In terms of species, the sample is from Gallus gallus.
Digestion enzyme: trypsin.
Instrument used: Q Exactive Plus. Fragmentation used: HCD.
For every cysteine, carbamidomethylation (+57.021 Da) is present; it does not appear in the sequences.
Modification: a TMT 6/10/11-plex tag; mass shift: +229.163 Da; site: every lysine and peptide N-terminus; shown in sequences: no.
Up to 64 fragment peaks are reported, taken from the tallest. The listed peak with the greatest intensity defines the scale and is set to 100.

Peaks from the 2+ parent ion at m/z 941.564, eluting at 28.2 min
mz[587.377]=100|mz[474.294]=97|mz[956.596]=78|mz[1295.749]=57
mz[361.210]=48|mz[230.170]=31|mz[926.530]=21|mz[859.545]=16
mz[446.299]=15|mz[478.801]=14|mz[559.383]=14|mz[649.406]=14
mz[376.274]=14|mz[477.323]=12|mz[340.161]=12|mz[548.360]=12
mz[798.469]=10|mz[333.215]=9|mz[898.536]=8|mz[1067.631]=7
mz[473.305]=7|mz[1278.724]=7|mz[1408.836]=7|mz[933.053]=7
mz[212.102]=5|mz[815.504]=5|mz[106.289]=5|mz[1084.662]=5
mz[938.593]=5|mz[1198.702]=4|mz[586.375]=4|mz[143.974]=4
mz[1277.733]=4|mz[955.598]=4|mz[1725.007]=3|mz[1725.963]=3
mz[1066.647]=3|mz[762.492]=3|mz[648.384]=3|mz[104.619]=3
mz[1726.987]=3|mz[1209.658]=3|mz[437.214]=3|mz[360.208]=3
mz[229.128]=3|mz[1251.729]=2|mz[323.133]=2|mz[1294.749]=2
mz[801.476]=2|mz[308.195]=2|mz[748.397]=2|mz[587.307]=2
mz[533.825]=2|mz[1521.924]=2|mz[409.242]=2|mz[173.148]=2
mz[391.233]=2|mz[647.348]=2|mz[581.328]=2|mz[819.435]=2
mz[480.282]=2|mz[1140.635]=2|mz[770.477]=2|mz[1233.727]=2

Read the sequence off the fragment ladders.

Precursor m/z 941.564 at 2+ works out to 1881.113 Da neutral mass.

Stepping through the y ions from the C-terminus, beginning from water plus a proton (19.018):
y1 376.274: +357.256 = K(+229.16)
y2 477.323: +101.049 = T
y3 548.360: +71.037 = A
y4 649.406: +101.046 = T
y5 762.492: +113.086 = L/I
y6 859.545: +97.053 = P
y7 956.596: +97.051 = P
y8 1084.662: +128.066 = Q
y9 1198.702: +114.040 = N
y10 1295.749: +97.047 = P
y11 1408.836: +113.087 = L/I
y12 1521.924: +113.088 = L/I
Taking the last y ion from MH+ leaves 360.20 = M with the terminal +229.16

The b ions, taken from the N-terminus, build up from a proton (1.007):
b1 361.210: +360.203 = M with the terminal +229.16
b2 474.294: +113.084 = L/I
b3 587.377: +113.083 = L/I
b5 798.469: +211.092 = a gap that fits N + P (order open)
b6 926.530: +128.061 = Q
b? 1233.727: +307.197 = residues left unassigned

The peptide MIIPNQPPLTATK is the match, with a theoretical mass of 1881.116 Da. The steps do not tell L from I, so the letters chosen there are not shown by the ladders.

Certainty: 99%
Peak labels:
ion	m/z
internal PN	212.102
tag ion	230.170
internal PPL	308.195
a(1)+	333.215
internal PNQ	340.161
b(1)+	361.210
y(1)+	376.274
internal PPLT	409.242
internal PNQP	437.214
a(2)+	446.299
b(2)+	474.294
y(2)+	477.323
y(7)++	478.801
internal PPLTA	480.282
y(8)-H2O++	533.825
y(3)+	548.360
a(3)+	559.383
internal PPLTAT	581.328
b(3)+	587.377
internal PNQPPL	647.348
y(10)++	648.384
y(4)+	649.406
y(5)+	762.492
a(5)+	770.477
b(5)+	798.469
y(6)+	859.545
a(6)+	898.536
b(6)+	926.530
p-NH3++	933.053
y(7)-H2O+	938.593
y(7)+	956.596
y(8)-H2O+	1066.647
y(8)-NH3+	1067.631
y(8)+	1084.662
y(9)+	1198.702
b(9)+	1233.727
y(10)-H2O+	1277.733
y(10)-NH3+	1278.724
y(10)+	1295.749
y(11)+	1408.836
y(12)+	1521.924